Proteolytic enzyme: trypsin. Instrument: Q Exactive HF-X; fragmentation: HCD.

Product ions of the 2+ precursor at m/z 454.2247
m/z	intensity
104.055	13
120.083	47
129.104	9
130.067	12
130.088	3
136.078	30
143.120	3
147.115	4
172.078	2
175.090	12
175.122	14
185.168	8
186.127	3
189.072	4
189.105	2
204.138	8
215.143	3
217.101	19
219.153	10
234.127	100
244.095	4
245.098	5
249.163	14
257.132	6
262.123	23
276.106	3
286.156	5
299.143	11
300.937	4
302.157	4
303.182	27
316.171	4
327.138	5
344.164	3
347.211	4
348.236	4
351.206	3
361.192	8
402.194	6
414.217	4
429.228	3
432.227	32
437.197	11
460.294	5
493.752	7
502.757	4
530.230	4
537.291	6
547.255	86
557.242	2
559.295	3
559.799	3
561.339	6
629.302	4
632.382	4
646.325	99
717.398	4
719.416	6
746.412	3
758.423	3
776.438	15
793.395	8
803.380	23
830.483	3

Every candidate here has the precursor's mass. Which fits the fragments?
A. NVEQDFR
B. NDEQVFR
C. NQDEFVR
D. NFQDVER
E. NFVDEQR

Best fit: E

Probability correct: 0.99
Assigned peaks: 175.122 is y1; 303.182 is y2; 432.227 is y3; 547.255 is y4; 646.325 is y5; 793.395 is y6; 262.123 is b2; 361.192 is b3; 286.156 is y2-17; 414.217 is y3-18; 530.230 is y4-17; 629.302 is y5-17; 245.098 is b2-17; 344.164 is b3-17; 234.127 is a2; 120.083 is Imm-F